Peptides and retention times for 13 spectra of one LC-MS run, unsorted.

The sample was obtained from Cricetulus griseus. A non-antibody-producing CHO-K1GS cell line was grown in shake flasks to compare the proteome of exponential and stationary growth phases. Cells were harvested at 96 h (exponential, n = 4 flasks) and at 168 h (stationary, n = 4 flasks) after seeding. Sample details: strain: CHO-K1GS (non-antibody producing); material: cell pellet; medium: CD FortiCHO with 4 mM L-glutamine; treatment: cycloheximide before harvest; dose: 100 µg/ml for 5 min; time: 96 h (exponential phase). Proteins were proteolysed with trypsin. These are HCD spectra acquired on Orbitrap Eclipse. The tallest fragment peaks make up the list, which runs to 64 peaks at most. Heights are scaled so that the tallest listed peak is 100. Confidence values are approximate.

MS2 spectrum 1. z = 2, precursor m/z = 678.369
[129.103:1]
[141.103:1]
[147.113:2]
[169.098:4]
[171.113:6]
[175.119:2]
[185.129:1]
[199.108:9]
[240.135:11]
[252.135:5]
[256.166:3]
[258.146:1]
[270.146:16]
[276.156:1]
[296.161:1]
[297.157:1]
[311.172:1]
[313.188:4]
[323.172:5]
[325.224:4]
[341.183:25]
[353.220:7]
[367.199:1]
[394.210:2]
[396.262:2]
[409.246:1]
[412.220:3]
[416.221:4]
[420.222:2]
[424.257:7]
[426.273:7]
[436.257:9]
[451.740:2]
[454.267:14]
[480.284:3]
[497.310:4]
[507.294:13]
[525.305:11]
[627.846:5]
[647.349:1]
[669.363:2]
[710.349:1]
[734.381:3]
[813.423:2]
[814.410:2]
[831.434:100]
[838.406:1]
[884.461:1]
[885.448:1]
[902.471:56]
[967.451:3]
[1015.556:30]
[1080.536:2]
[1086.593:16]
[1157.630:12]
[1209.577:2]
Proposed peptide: TPAALAPSNLSSAR - 0.99
What each peak is:
175.119 y1
420.222 y4
647.349 y6
734.381 y7
831.434 y8
416.221 y8^2
902.471 y9
451.740 y9^2
1015.556 y10
1086.593 y11
1157.630 y12
627.846 y13^2
199.108 b2
270.146 b3
341.183 b4
454.267 b5
525.305 b6
813.423 y8-18
814.410 y8-17
884.461 y9-18
885.448 y9-17
252.135 b3-18
323.172 b4-18
436.257 b5-18
507.294 b6-18
171.113 a2
313.188 a4
426.273 a5
497.310 a6
669.363 precursor-18^2
141.103 internal-PA-28
169.098 internal-PA
185.129 internal-AL
240.135 internal-PAA
256.166 internal-AAL
353.220 internal-PAAL
412.220 internal-PSNL
424.257 internal-PAALA
Retention time: 44.4 min

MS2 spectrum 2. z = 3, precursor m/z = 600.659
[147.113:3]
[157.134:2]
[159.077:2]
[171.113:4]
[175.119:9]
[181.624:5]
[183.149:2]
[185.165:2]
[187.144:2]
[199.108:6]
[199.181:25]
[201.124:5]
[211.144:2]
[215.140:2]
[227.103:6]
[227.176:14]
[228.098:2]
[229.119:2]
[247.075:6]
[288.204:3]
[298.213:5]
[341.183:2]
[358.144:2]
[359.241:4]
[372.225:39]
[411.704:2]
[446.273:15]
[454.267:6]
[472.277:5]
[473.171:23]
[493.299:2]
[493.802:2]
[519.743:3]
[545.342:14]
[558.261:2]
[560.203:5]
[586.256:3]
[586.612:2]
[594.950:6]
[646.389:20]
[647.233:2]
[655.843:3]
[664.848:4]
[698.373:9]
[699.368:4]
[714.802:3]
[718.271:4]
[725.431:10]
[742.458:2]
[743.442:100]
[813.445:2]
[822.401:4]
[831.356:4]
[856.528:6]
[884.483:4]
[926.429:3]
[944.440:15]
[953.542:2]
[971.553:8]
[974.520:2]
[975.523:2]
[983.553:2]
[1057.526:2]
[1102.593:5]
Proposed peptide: IIASSPEMDLPTVSALR - 0.99
What each peak is:
175.119 y1
288.204 y2
359.241 y3
446.273 y4
545.342 y5
646.389 y6
743.442 y7
372.225 y7^2
856.528 y8
971.553 y9
1102.593 y10
664.848 y12^2
227.176 b2
298.213 b3
472.277 b5
698.373 b7
944.440 b9
1057.526 b10
725.431 y7-18
953.542 y9-18
655.843 y12-18^2
454.267 b5-18
926.429 b9-18
199.181 a2
159.077 internal-AS
171.113 internal-PT-28
183.149 internal-LP-28
199.108 internal-PT
201.124 internal-TV
211.144 internal-LP
227.103 internal-PE
229.119 internal-DL
247.075 internal-MD
358.144 internal-PEM
473.171 internal-PEMD
586.256 internal-PEMDL
Retention time: 82.7 min

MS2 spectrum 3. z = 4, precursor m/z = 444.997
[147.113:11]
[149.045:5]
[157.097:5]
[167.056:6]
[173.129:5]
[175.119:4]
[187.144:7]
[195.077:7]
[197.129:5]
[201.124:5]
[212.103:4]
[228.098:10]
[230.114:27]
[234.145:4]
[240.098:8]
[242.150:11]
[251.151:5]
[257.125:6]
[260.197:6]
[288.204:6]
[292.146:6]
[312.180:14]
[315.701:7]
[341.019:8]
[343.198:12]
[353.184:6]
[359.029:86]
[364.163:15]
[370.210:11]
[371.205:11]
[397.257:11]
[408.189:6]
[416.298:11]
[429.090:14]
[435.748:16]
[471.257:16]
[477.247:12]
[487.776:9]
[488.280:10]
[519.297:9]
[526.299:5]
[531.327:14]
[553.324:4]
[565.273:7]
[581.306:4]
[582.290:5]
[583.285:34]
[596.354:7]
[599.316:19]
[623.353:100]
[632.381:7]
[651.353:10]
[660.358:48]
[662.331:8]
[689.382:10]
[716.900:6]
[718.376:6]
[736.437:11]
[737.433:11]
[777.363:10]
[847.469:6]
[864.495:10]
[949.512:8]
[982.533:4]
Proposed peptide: VGSTLPSRPSVIPDHSK - 0.99
What each peak is:
147.113 y1
234.145 y2
371.205 y3
583.285 y5
292.146 y5^2
660.358 y12^2
716.900 y13^2
157.097 b2
982.533 b10
565.273 y5-18
651.353 y12-18^2
Another precursor seems to contribute: TQIQQLPEHIK (3+), giving b2 230.114, y2 260.197, b3 343.198, y3 397.257, b4 471.257, y4 526.299, b5 599.316, y5 623.353, y6 736.437, y7 864.495
Retention time: 34.8 min

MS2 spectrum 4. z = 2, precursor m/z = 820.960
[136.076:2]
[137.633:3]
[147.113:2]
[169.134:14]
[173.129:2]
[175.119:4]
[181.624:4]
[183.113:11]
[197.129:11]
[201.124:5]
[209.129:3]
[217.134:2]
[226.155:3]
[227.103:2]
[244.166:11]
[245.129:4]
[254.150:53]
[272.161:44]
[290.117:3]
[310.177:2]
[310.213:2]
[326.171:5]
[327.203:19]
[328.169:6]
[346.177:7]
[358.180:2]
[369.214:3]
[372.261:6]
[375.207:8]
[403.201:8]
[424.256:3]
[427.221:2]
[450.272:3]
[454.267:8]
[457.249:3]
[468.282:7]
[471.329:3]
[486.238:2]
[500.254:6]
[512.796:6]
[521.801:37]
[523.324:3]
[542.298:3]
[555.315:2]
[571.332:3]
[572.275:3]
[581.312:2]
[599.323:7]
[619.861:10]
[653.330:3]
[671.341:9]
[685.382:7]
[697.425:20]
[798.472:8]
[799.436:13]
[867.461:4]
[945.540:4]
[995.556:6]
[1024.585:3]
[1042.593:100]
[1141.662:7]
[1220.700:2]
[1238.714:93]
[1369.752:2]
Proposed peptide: LSAMPVPFTPEVKPK - 0.99
What each peak is:
147.113 y1
244.166 y2
372.261 y3
471.329 y4
697.425 y6
798.472 y7
945.540 y8
1042.593 y9
521.801 y9^2
1141.662 y10
571.332 y10^2
1238.714 y11
619.861 y11^2
1369.752 y12
685.382 y12^2
201.124 b2
272.161 b3
403.201 b4
500.254 b5
599.323 b6
226.155 y2-18
1024.585 y9-18
512.796 y9-18^2
1220.700 y11-18
183.113 b2-18
254.150 b3-18
581.312 b6-18
173.129 a2
375.207 a4
169.134 internal-PV-28
197.129 internal-PV
217.134 internal-PF-28
227.103 internal-PE
245.129 internal-PF
290.117 internal-SAM
326.171 internal-PEV
328.169 internal-MPV
346.177 internal-PFT
427.221 internal-TPEV
454.267 internal-PEVK
542.298 internal-PVPFT
572.275 internal-PFTPE
671.341 internal-PFTPEV
Retention time: 64.2 min

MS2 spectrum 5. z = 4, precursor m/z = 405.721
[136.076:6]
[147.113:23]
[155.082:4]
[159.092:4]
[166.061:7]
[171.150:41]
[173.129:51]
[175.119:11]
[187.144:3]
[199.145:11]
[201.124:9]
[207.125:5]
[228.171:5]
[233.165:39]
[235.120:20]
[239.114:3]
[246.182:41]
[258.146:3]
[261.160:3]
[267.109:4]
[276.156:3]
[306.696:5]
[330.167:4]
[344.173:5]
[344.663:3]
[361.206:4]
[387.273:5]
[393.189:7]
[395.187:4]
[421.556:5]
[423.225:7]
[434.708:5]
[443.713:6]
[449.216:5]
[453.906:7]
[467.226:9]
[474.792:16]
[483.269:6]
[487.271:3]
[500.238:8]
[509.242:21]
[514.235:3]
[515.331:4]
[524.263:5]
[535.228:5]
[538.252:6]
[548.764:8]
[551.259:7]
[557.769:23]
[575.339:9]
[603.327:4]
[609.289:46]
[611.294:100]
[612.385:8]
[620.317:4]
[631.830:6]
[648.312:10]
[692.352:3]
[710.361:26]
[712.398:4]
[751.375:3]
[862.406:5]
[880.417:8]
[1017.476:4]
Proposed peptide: FIPHENGIHTIDVK - 0.99
What each peak is:
147.113 y1
246.182 y2
361.206 y3
575.339 y5
712.398 y6
631.830 y11^2
421.556 y11^3
453.906 y12^3
261.160 b2
228.171 y2-18
233.165 a2
Retention time: 39.8 min

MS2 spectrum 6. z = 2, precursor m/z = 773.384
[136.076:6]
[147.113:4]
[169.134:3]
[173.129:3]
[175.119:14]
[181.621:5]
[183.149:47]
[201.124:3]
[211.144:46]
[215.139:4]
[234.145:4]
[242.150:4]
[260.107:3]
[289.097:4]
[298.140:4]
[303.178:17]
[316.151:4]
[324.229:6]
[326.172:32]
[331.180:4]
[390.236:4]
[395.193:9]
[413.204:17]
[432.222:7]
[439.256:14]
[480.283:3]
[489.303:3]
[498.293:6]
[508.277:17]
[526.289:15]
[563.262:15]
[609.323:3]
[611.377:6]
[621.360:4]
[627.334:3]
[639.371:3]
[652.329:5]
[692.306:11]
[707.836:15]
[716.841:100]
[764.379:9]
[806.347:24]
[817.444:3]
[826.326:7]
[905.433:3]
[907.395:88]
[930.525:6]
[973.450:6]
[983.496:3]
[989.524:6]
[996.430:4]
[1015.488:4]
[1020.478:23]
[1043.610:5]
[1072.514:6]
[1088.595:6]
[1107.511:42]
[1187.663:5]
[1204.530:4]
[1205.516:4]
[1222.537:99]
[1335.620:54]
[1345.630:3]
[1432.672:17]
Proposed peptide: IPIDSITNEMEQR - 0.99
What each peak is:
175.119 y1
303.178 y2
432.222 y3
563.262 y4
692.306 y5
806.347 y6
907.395 y7
1020.478 y8
1107.511 y9
1222.537 y10
1335.620 y11
1432.672 y12
716.841 y12^2
211.144 b2
324.229 b3
439.256 b4
526.289 b5
639.371 b6
983.496 b9
1204.530 y10-18
1205.516 y10-17
707.836 y12-18^2
508.277 b5-18
621.360 b6-18
183.149 a2
498.293 a5
611.377 a6
764.379 precursor-18^2
173.129 internal-SI-28
201.124 internal-SI
215.139 internal-IT
298.140 internal-IDS-18
316.151 internal-IDS
326.172 internal-PID
413.204 internal-PIDS
627.334 internal-PIDSIT
Retention time: 67.6 min

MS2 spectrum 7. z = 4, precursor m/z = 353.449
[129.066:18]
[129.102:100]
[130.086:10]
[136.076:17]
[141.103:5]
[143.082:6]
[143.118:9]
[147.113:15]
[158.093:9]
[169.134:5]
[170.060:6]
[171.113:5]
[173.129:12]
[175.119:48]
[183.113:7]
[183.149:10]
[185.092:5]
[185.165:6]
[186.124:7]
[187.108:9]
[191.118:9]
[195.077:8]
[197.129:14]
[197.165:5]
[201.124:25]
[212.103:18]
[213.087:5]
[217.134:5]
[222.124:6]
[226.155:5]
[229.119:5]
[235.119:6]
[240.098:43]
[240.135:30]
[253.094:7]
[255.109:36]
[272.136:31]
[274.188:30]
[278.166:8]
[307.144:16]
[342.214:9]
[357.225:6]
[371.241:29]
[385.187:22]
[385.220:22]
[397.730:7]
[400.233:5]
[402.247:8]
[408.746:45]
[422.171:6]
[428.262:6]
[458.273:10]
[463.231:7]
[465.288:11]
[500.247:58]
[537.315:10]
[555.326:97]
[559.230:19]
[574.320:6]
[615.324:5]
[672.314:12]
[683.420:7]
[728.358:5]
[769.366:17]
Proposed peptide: DRLDVEKPSPVR - 0.99
What each peak is:
175.119 y1
274.188 y2
371.241 y3
186.124 y3^2
458.273 y4
555.326 y5
278.166 y5^2
683.420 y6
342.214 y6^2
272.136 b2
385.220 b3
500.247 b4
728.358 b6
158.093 y1-17
537.315 y5-18
397.730 y7-18^2
255.109 b2-17
357.225 a3
169.134 internal-PV-28
185.092 internal-PS
197.129 internal-PV
201.124 internal-LD-28
226.155 internal-KP
229.119 internal-LD
Another precursor seems to contribute: AAFPLHDC[Carbamidomethyl]K (3+), giving b2 143.082, y1 147.113, y2 307.144, y3 422.171, y4 559.230, y5 672.314, y6 769.366
Retention time: 27.5 min

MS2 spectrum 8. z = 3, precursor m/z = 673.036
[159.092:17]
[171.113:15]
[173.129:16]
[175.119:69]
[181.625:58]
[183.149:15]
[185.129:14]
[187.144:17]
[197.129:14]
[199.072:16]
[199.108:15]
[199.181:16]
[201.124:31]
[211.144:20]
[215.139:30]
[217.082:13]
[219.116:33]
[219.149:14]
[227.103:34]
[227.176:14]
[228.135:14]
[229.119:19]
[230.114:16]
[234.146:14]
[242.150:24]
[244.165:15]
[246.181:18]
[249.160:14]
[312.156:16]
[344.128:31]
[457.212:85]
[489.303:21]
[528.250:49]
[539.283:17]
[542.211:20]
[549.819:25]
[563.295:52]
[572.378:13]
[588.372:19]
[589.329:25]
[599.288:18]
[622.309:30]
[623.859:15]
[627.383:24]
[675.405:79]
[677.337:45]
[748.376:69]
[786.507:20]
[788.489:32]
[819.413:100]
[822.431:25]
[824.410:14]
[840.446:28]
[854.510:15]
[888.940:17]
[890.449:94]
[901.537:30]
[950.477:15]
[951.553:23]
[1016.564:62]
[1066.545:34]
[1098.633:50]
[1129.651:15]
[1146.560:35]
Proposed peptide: LPEAQLSTPEYISVAALSK - 0.99
What each peak is:
234.146 y2
489.303 y5
588.372 y6
675.405 y7
788.489 y8
951.553 y9
589.329 y11^2
211.144 b2
539.283 b5
840.446 b8
1066.545 b10
201.124 y4-17^2
822.431 b8-18
183.149 a2
242.150 internal-VAA
Another precursor seems to contribute: ESLDDLTNLVVK (2+), giving b2 217.082, y2 246.181, y5 572.378, y7 786.507, y8 901.537, y9 1016.564, y10 1129.651
Retention time: 86.7 min

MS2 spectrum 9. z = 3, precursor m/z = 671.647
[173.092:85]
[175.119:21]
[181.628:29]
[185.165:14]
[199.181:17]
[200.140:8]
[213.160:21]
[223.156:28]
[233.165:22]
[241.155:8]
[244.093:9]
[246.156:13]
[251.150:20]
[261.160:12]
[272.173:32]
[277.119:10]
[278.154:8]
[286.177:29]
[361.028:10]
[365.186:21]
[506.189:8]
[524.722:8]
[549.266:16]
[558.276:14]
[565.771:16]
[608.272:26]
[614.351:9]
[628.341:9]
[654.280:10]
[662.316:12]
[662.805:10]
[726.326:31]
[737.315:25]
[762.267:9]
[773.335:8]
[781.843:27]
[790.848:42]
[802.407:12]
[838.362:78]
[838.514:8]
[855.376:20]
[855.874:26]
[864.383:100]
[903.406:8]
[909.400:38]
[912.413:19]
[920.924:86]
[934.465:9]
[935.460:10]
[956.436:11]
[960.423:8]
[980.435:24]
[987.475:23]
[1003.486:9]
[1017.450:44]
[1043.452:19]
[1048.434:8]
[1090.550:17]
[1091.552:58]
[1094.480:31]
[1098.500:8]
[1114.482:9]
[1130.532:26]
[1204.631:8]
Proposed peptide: TALFENDKNAATENESMK - 0.99
What each peak is:
278.154 y2
365.186 y3
608.272 y5
737.315 y6
838.362 y7
909.400 y8
980.435 y9
1094.480 y10
726.326 y13^2
790.848 y14^2
864.383 y15^2
920.924 y16^2
956.436 y17^2
173.092 b2
286.177 b3
781.843 y14-18^2
855.376 y15-18^2
855.874 y15-17^2
912.413 y16-17^2
233.165 internal-LF-28
244.093 internal-EN
261.160 internal-LF
277.119 internal-FE
506.189 internal-FEND
Another precursor seems to contribute: VLIGGDETPEGQK (2+), giving b2 213.160, y8 903.406, y9 960.423, y10 1017.450, y11 1130.532
Retention time: 38.0 min

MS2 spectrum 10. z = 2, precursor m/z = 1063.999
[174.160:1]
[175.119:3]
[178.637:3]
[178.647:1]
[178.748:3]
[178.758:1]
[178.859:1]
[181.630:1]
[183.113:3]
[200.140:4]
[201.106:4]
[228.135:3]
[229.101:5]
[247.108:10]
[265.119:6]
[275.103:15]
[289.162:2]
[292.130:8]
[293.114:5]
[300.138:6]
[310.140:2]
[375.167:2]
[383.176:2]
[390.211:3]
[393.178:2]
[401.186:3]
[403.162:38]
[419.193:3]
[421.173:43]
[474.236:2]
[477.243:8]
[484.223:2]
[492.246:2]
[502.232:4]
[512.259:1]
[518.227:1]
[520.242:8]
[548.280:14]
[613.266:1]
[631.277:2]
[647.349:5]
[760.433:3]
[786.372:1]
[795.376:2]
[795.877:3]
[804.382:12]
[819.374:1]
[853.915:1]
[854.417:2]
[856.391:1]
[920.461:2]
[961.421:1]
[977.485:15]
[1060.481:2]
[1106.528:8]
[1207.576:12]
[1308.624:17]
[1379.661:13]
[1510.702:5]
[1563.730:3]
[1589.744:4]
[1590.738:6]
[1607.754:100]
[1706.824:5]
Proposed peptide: EYQVPMATTEGC[Carbamidomethyl]LVASTNR - 0.99
What each peak is:
175.119 y1
289.162 y2
390.211 y3
477.243 y4
548.280 y5
647.349 y6
760.433 y7
920.461 y8
977.485 y9
1106.528 y10
1207.576 y11
1308.624 y12
1379.661 y13
1510.702 y14
1607.754 y15
804.382 y15^2
1706.824 y16
853.915 y16^2
293.114 b2
421.173 b3
520.242 b4
819.374 b7
1589.744 y15-18
1590.738 y15-17
795.376 y15-18^2
275.103 b2-18
403.162 b3-18
502.232 b4-18
265.119 a2
393.178 a3
492.246 a4
200.140 internal-QV-28
201.106 internal-PM-28
228.135 internal-QV
229.101 internal-PM
292.130 internal-YQ
300.138 internal-PMA
401.186 internal-PMAT
631.277 internal-PMATTE
795.877 y15-18^2 M+1
854.417 y16^2 M+1
Retention time: 68.2 min

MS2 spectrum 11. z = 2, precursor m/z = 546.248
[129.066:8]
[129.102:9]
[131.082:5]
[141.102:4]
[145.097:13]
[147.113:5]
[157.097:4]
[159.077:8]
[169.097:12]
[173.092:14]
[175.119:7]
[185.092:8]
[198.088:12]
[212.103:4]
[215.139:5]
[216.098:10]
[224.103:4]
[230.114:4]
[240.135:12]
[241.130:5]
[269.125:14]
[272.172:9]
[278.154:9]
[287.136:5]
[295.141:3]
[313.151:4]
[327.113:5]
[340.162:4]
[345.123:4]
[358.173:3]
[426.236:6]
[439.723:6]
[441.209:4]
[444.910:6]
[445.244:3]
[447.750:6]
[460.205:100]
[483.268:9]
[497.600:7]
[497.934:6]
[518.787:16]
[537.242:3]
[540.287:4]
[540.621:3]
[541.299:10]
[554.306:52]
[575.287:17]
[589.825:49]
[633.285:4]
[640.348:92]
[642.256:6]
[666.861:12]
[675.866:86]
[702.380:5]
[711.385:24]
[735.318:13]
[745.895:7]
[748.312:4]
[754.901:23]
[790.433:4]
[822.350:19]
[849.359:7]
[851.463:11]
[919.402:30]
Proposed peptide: ATPSC[Carbamidomethyl]PAEMK - 0.99
What each peak is:
147.113 y1
278.154 y2
575.287 y5
735.318 y6
822.350 y7
919.402 y8
460.205 y8^2
173.092 b2
129.102 y1-18
145.097 a2
537.242 precursor-18^2
327.113 internal-PSC[Carbamidomethyl]-18
345.123 internal-PSC[Carbamidomethyl]
642.256 internal-PSC[Carbamidomethyl]PAE
Another precursor seems to contribute: GASAATAAAASPRPPQGR (3+), giving b2 129.066, y1 175.119, b3 216.098, b4 287.136, b5 358.173, y5 554.306
Retention time: 22.4 min

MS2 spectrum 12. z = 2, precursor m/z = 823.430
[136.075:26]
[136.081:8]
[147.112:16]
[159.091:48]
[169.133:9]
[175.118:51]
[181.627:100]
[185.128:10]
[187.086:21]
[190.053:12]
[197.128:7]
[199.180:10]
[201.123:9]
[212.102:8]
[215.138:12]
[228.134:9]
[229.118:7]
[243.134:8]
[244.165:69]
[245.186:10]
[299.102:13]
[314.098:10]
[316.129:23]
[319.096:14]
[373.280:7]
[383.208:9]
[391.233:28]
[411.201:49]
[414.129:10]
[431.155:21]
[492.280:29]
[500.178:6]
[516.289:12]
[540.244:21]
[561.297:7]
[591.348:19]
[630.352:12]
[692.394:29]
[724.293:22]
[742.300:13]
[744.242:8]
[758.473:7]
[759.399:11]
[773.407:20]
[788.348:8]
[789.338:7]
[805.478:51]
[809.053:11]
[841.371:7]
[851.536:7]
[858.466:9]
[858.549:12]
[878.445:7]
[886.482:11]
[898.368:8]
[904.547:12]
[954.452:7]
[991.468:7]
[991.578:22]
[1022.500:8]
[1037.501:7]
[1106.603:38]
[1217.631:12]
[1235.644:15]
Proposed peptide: [Gln->pyro-Glu]-QLWEDSVLTVTFPK - 0.99
What each peak is:
147.112 y1
244.165 y2
391.233 y3
492.280 y4
591.348 y5
692.394 y6
805.478 y7
904.547 y8
991.578 y9
1106.603 y10
1235.644 y11
411.201 b3
540.244 b4
742.300 b6
841.371 b7
954.452 b8
1217.631 y11-18
759.399 y13-17^2
724.293 b6-18
197.128 a2
383.208 a3
201.123 internal-TV
215.138 internal-LT
316.129 internal-WE
431.155 internal-WED
159.091 Imm-W
Retention time: 120.2 min

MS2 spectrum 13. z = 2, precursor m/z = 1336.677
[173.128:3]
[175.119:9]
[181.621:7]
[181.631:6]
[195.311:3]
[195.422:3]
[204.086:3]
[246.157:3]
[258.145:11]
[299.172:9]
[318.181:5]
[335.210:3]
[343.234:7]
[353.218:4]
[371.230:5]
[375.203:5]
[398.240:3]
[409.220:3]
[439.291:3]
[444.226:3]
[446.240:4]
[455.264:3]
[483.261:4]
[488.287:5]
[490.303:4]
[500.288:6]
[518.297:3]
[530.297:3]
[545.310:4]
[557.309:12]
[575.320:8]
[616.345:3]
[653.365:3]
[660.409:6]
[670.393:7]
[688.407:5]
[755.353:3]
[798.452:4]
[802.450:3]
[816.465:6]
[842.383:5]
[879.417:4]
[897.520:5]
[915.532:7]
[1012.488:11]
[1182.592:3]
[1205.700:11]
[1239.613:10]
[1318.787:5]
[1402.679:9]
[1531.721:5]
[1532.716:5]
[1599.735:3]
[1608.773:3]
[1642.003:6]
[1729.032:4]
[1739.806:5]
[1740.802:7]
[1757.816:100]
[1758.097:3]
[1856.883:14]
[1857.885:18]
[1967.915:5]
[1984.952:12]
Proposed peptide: SLGLFGIQVPEEYGGLGLSNTMYAR - 0.99
What each peak is:
175.119 y1
246.157 y2
409.220 y3
755.353 y6
842.383 y7
1012.488 y9
1182.592 y11
1239.613 y12
1402.679 y13
1531.721 y14
1757.816 y16
879.417 y16^2
1856.883 y17
1984.952 y18
258.145 b3
371.230 b4
518.297 b5
575.320 b6
688.407 b7
816.465 b8
915.532 b9
1739.806 y16-18
1740.802 y16-17
1967.915 y18-17
353.218 b4-18
500.288 b5-18
557.309 b6-18
670.393 b7-18
798.452 b8-18
897.520 b9-18
173.128 a2
343.234 a4
490.303 a5
660.409 a7
299.172 internal-GIQ
318.181 internal-GLF
375.203 internal-GLFG
398.240 internal-GIQV
446.240 internal-FGIQ
1532.716 y14 M+1
1857.885 y17 M+1
Retention time: 114.0 min